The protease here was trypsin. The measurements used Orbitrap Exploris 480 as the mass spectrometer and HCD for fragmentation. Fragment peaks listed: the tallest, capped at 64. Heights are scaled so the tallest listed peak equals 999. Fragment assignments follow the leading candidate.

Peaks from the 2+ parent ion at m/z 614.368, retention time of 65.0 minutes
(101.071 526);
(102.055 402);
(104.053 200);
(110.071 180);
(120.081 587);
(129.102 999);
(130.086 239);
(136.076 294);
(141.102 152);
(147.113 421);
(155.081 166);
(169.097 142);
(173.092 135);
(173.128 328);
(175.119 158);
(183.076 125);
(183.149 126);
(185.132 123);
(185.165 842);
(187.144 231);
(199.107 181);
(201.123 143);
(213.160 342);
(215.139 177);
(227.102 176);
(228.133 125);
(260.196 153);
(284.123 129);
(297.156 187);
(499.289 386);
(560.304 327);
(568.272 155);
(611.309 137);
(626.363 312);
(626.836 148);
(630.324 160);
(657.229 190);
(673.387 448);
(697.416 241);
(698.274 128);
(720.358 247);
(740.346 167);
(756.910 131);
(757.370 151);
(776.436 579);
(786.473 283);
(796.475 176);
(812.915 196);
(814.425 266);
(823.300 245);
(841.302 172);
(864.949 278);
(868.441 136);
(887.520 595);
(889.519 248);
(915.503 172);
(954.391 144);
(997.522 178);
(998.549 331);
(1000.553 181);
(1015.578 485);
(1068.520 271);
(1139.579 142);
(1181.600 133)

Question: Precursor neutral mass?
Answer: The value is 1226.721 Da, the product of (m/z − 1.00728) and 2.

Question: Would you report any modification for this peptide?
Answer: The answer is no.

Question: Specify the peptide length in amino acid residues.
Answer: It has 11 residues.

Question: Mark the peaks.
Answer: 129.102 is y(1)-H2O | 185.165 is a(2) | 887.520 is y(8) | 101.071 is Imm-Q | 1015.578 is y(9) | 673.387 is y(6) | 147.113 is y(1) | 102.055 is Imm-E | 499.289 is y(9)-H2O++ | 213.160 is b(2) | 998.549 is y(9)-NH3 | 560.304 is y(5) | 786.473 is y(7) | 130.086 is y(1)-NH3 | 260.196 is y(2)

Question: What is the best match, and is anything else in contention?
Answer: IVQTLINGELK
Confidence: 0.99
Other possibilities: n/a
Probable second peptide in the scan: EAKEQENPAQFLAEKEAEYTK [z=4] - 740.346 is y(6) | 868.441 is y(7) | 1068.520 is y(9) | 1181.600 is y(10)